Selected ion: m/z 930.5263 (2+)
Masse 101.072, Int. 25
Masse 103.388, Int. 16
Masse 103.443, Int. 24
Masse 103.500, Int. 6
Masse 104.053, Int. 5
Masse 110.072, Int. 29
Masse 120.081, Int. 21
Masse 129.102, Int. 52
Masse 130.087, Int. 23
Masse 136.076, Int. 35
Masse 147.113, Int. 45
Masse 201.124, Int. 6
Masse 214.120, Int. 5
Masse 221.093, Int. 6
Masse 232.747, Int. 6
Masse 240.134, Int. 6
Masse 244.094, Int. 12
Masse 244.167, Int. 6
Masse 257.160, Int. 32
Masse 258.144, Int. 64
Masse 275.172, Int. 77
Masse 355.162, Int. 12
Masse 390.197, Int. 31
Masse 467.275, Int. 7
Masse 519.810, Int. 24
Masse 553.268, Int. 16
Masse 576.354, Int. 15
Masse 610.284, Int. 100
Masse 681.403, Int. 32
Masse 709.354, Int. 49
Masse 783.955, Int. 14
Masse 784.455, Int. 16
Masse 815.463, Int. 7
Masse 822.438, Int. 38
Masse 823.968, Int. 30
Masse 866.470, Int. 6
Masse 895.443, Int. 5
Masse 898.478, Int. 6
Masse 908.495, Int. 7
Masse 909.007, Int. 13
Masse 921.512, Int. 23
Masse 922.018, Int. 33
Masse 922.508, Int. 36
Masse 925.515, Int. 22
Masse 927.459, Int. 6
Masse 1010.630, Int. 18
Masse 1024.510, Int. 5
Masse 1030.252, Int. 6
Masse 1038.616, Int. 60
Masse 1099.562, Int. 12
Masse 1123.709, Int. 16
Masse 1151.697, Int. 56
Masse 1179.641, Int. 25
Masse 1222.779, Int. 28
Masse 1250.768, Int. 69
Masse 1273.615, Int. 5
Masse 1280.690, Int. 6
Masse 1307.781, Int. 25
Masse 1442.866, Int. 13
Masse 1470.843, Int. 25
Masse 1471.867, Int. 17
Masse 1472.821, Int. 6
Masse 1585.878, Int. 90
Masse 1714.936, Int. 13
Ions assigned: y5 610.284, b14 1585.878, y2 275.172, b11 1250.768, y2-NH3 258.144, b9 1038.616, b10 1151.697, y1-H2O 129.102, y6 709.354, y1 147.113, y7 822.438, imm. Y 136.076, precursor-NH3++ 922.018, y2-H2O 257.160, b6 681.403, y3 390.197, y14++ 823.968, y10 1179.641, imm. Q 101.072, b13 1470.843, b12 1307.781, b9++ 519.810, y1-NH3 130.087, precursor-H2O++ 921.512, b8 925.515, imm. F 120.081, y4 553.268, b10++ 576.354, internal DQ 244.094, b4 467.275, b8-NH3 908.495, y14-NH3++ 815.463, y11 1280.690, internal GY 221.093, b2 214.120
Sequence: VNPRLTPFILVGYDQK
P(correct): 0.99
Next best: nothing close
Mods: none | Molecular formula: C87H138N22O23 | Calculated mass: 1859.0305 Da | Cleavages seen: 12 of 15 | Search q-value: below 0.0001 | Measured neutral mass: 1859.038 Da

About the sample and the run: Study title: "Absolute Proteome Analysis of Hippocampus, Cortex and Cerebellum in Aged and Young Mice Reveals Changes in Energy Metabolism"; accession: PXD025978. The origin of the sample is Mus musculus. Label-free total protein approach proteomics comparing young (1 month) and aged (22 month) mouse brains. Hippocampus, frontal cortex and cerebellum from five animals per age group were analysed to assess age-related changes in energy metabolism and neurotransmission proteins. Experimental condition: strain: C57BL/10J; extract: SDS lysate, MED FASP LysC and trypsin digest. The protease here was trypsin. The spectra come from Q Exactive HF, and fragmentation was by HCD.